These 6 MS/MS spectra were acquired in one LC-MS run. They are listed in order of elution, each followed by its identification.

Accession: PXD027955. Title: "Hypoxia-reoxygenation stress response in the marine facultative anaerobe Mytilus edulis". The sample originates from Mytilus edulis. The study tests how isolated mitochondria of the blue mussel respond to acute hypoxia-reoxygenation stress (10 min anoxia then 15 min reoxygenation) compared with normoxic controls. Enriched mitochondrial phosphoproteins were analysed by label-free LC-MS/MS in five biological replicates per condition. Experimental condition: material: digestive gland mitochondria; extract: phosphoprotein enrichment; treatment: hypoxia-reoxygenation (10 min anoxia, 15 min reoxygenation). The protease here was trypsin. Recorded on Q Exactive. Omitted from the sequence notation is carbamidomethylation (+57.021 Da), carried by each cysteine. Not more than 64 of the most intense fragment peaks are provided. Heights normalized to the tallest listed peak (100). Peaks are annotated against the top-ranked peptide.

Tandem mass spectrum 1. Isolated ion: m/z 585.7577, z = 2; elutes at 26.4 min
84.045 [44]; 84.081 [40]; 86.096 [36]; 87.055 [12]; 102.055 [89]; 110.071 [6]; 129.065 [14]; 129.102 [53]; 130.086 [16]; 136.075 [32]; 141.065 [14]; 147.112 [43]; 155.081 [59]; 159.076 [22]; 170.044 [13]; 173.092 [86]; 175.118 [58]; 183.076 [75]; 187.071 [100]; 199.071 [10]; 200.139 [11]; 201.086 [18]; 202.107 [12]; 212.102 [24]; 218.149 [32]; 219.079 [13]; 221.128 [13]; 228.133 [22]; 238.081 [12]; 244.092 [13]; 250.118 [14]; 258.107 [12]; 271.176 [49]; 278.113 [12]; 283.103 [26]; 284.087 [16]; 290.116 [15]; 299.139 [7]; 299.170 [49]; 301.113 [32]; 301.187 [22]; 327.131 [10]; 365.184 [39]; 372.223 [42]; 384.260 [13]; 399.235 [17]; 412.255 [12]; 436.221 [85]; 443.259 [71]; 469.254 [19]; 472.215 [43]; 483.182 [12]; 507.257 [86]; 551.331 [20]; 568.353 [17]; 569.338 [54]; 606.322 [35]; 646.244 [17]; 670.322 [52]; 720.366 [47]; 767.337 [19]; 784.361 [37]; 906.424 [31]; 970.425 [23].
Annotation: 147.112 y1 +K; 218.149 y2 +A; 507.257 y5 +SAM; 670.322 y6 +Y; 784.361 y7 +N; 970.425 y9 +GE; 201.086 b2 +EA; 258.107 b3 +G; 129.102 y1-H2O; 130.086 y1-NH3; 200.139 y2-H2O; 767.337 y7-NH3; 183.076 b2-H2O; 483.182 b5-H2O; 646.244 b6-H2O; 102.055 a1; 173.092 a2; 283.103 internal-GEN-H2O; 290.116 internal-SAM; 301.113 internal-GEN; 84.045 immonium E-H2O; 84.081 immonium K-NH3; 87.055 immonium N; 136.075 immonium Y
Assignment: EAGENYSAMAK (confidence 0.98)
PTMs: none
Theoretical neutral mass: 1169.5023 Da
Matched intensity: 43%

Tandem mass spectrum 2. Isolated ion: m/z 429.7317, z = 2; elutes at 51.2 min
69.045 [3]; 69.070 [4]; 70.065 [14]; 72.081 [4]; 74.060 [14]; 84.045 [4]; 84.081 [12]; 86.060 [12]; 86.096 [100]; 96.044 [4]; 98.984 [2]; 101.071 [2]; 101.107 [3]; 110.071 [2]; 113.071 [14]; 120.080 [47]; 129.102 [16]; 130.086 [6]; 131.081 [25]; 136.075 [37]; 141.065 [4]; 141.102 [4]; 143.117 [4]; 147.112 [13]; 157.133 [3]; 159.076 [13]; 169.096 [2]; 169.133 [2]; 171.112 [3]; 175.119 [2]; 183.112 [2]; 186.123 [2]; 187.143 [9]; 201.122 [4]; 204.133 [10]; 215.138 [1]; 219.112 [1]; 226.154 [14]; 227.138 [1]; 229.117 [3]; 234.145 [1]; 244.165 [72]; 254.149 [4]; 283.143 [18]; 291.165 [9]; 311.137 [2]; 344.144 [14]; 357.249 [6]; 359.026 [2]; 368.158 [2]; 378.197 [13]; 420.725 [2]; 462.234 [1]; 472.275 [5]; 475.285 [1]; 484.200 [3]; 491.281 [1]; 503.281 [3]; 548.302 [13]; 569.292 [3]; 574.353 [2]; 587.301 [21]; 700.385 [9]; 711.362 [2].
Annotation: 147.112 y1 +K; 244.165 y2 +P; 357.249 y3 +I; 472.275 y4 +D; 587.301 y5 +D; 700.385 y6 +I; 159.076 b2 +GT; 129.102 y1-H2O; 130.086 y1-NH3; 226.154 y2-H2O; 227.138 y2-NH3; 569.292 y5-H2O; 141.065 b2-H2O; 254.149 b3-H2O; 484.200 b5-H2O; 131.081 a2; 420.725 p-H2O++; 187.143 internal-TI-CO; 201.122 internal-ID-CO; 215.138 internal-TI; 229.117 internal-ID; 344.144 internal-IDD; 70.065 immonium P; 74.060 immonium T; 84.081 immonium K-NH3; 86.096 immonium L/I; 101.107 immonium K
Assignment: GTIDDIPK (confidence 0.99)
PTMs: none
Theoretical neutral mass: 857.4494 Da
Matched intensity: 62%

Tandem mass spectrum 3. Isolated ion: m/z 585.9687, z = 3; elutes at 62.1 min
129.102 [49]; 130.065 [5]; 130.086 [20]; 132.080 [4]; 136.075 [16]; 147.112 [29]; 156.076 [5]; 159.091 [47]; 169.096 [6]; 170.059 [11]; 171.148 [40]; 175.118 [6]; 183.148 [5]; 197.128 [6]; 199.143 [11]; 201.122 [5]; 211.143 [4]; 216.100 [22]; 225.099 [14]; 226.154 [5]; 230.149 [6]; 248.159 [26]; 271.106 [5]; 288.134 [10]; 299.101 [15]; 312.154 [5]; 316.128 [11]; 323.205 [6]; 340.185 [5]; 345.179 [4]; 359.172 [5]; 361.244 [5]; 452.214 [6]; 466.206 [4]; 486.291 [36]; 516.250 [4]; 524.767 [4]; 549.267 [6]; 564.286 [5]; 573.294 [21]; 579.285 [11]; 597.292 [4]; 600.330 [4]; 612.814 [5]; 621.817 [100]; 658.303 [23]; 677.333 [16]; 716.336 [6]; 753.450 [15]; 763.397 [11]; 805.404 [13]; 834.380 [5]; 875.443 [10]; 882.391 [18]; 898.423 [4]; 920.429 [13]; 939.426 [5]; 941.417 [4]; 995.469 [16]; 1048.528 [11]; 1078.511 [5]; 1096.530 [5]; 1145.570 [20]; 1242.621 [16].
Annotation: 147.112 y1 +K; 248.159 y2 +T; 361.244 y3 +I; 805.404 y8; 920.429 y9 +D; 1048.528 y10 +K; 524.767 y10++; 1145.570 y11 +P; 573.294 y11++; 1242.621 y12 +P; 621.817 y12++; 199.143 b2 +VV; 129.102 y1-H2O; 130.086 y1-NH3; 230.149 y2-H2O; 516.250 y10-NH3++; 564.286 y11-H2O++; 612.814 y12-H2O++; 677.333 y13-H2O++; 171.148 a2; 226.154 internal-PK; 288.134 internal-WE-CO; 316.128 internal-WE; 323.205 internal-PPK; 159.091 immonium W
Assignment: VVWEPPKDNGGSEITK (confidence 0.99)
PTMs: none
Theoretical neutral mass: 1754.8839 Da
Matched intensity: 59%

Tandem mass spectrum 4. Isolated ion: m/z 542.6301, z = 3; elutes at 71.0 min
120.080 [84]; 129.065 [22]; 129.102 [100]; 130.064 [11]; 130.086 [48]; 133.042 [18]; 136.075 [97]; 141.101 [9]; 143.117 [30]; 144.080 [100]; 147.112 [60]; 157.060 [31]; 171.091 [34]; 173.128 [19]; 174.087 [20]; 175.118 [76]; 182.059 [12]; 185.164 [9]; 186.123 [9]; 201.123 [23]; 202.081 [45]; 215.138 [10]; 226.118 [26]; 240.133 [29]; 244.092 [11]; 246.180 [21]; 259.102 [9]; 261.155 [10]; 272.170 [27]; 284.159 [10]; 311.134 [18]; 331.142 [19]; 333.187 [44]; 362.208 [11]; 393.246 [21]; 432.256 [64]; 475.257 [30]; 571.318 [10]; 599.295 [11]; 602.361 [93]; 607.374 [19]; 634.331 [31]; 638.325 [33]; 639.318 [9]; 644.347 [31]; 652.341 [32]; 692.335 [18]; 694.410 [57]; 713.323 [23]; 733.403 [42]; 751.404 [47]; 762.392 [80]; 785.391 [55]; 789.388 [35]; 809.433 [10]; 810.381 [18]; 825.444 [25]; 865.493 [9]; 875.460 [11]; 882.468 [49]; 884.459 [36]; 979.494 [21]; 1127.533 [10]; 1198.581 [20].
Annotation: 175.118 y1 +R; 333.187 y3 +GT; 432.256 y4 +V; 602.361 y6 +GI; 762.392 y7 +C; 652.341 b7; 751.404 b8 +V; 634.331 b7-H2O; 733.403 b8-H2O; 129.102 a2; 331.142 internal-LCG; 133.042 immonium C(cam)
Assignment: VGVHTGTVLCGIVGTR (confidence 0.90)
PTMs: only the fixed ones
Theoretical neutral mass: 1624.8719 Da
Matched intensity: 31%

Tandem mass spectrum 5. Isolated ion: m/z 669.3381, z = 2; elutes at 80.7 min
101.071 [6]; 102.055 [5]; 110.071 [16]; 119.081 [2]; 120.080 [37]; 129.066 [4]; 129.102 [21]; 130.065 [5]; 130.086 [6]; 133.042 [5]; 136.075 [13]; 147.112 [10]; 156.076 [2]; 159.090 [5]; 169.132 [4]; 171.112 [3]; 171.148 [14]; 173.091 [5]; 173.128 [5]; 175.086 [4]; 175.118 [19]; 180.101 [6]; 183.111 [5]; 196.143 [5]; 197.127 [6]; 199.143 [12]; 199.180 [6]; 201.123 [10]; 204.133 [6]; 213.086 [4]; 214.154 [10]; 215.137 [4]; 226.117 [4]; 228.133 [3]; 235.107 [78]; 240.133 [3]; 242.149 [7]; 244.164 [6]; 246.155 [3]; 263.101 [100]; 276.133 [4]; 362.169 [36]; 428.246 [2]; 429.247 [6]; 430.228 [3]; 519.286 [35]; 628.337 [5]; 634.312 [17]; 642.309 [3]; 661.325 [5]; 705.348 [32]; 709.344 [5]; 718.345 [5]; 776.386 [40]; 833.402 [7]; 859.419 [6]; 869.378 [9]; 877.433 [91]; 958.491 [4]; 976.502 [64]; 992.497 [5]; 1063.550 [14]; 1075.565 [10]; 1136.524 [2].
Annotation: 175.118 y1 +R; 246.155 y2 +A; 519.286 y5 +TAT; 634.312 y6 +D; 705.348 y7 +A; 776.386 y8 +A; 877.433 y9 +T; 976.502 y10 +V; 1075.565 y11 +V; 263.101 b2 +DF; 362.169 b3 +V; 859.419 y9-H2O; 958.491 y10-H2O; 235.107 a2; 171.148 internal-VV-CO; 173.091 internal-TA; 173.128 internal-VT-CO; 183.111 internal-VT-H2O; 199.143 internal-VV; 201.123 internal-VT; 120.080 immonium F
Assignment: DFVVTAADTATAR (confidence 0.99)
PTMs: none
Theoretical neutral mass: 1336.6623 Da
Matched intensity: 71%

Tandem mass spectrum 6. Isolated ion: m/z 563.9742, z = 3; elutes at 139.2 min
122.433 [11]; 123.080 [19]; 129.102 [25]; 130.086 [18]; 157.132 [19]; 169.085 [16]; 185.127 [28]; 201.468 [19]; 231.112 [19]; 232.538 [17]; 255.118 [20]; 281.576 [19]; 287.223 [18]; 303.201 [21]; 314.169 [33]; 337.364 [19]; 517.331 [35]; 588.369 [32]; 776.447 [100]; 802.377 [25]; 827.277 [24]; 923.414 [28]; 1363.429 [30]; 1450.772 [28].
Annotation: 303.201 y3 +GVK; 517.331 y5 +LT; 588.369 y6 +A; 776.447 y8 +ST; 185.127 b2 +LA; 314.169 b3 +E; 129.102 y1-H2O; 130.086 y1-NH3; 157.132 a2
Assignment: LAEMINELSTALTGVK (confidence 0.90)
PTMs: none
Theoretical neutral mass: 1688.9019 Da
Matched intensity: 50%